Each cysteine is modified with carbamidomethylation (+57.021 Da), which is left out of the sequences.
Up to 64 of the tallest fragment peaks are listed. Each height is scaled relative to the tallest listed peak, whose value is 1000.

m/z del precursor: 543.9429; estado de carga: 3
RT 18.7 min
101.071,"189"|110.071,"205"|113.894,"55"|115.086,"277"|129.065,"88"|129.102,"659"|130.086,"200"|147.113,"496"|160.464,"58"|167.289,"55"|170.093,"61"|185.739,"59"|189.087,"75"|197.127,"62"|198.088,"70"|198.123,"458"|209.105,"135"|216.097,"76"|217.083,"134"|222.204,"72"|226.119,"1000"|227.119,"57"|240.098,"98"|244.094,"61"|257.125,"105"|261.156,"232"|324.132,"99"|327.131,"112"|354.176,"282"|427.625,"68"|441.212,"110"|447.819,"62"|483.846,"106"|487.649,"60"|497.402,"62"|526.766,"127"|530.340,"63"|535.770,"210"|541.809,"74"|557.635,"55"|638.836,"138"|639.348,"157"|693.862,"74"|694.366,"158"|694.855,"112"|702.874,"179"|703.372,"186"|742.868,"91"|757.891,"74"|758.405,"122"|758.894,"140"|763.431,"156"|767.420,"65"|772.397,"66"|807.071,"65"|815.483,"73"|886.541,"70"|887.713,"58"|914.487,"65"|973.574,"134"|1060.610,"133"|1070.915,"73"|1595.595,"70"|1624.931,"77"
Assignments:
| m/z | ion |
|---|---|
| 147.113 | y1 |
| 261.156 | y2 |
| 815.483 | y7 |
| 638.836 | y12²⁺ |
| 226.119 | b2 |
| 354.176 | b3 |
| 441.212 | b4 |
| 129.102 | y1-H2O |
| 130.086 | y1-NH3 |
| 693.862 | y13-H2O²⁺ |
| 757.891 | y14-H2O²⁺ |
| 198.123 | a2 |
| 101.071 | imm Q |
Interpretation: PQQSESSASRPTLNK
Match confidence: highly likely
Other possibilities: -
Elemental formula: C66H112N22O26
Mass error: -3.0 ppm
Matched intensity: 44%
Species: Homo sapiens
Precursor neutral mass: 1628.807 Da

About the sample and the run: Biological source: Homo sapiens. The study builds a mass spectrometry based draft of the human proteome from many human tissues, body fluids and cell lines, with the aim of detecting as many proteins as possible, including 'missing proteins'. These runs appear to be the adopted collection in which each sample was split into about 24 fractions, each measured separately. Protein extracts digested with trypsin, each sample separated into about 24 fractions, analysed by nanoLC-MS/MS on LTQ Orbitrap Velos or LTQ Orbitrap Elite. Peptides were generated by digestion with trypsin. Fragmentation by HCD.